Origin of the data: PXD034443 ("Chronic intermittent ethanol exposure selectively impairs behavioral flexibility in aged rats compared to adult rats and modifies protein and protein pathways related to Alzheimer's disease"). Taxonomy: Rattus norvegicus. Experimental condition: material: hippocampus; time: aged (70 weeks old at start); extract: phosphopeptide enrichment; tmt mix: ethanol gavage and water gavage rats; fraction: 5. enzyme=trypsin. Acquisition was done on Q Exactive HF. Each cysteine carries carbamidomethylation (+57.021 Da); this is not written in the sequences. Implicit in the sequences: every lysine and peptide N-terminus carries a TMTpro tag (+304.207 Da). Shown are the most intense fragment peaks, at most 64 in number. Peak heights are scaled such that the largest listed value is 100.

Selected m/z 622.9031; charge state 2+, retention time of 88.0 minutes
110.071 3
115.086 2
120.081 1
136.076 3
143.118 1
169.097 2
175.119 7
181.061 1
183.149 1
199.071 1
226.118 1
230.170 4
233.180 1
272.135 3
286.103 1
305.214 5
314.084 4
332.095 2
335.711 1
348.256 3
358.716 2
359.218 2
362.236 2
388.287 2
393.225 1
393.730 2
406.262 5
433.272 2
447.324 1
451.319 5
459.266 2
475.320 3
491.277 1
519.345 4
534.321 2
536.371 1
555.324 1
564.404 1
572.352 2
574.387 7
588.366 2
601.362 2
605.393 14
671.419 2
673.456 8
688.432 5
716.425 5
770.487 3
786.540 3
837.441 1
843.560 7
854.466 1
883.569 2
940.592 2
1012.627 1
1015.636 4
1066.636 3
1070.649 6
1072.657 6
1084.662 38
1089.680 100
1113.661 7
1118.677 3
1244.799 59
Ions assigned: 175.119 -> y1, 272.135 -> y2-NH3, 305.214 -> intact tag, 362.236 -> b1, 447.324 -> a2, 459.266 -> y4, 475.320 -> b2, 555.324 -> y5-NH3, 572.352 -> y5, 574.387 -> b3, 671.419 -> y6, 673.456 -> b4, 770.487 -> y7, 786.540 -> b5, 843.560 -> b6, 883.569 -> y8, 1244.799 -> parent
Top candidate: GIVVLGINR 90%
Monoisotopic mass: 1243.7937 Da
Matched intensity: 30%
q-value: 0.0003
Observed mass: 1243.792 Da